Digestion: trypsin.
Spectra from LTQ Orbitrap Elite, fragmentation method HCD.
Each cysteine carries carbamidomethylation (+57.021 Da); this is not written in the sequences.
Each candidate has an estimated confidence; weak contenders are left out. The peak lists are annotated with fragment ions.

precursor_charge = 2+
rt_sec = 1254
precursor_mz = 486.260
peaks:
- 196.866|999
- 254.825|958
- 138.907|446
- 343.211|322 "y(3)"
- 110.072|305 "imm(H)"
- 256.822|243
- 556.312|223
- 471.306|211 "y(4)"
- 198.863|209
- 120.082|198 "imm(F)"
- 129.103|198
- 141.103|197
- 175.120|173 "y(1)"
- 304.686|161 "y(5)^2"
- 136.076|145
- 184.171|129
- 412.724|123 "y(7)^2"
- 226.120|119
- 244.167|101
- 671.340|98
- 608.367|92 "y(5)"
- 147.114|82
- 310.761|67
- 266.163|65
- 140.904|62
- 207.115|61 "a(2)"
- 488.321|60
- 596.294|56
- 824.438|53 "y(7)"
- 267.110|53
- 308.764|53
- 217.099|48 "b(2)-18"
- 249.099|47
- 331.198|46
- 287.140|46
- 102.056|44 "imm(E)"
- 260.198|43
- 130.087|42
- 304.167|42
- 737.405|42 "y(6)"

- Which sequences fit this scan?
  1. FSEHKPAR (99%)

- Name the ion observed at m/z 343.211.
  At m/z 343.211 the ion is y(3), which denotes the last 3 residues (PAR), charge 1+.

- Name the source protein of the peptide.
  Isoleucine biosynthesis protein (MMD1, A0A1D8PDX5), residues 121 to 128.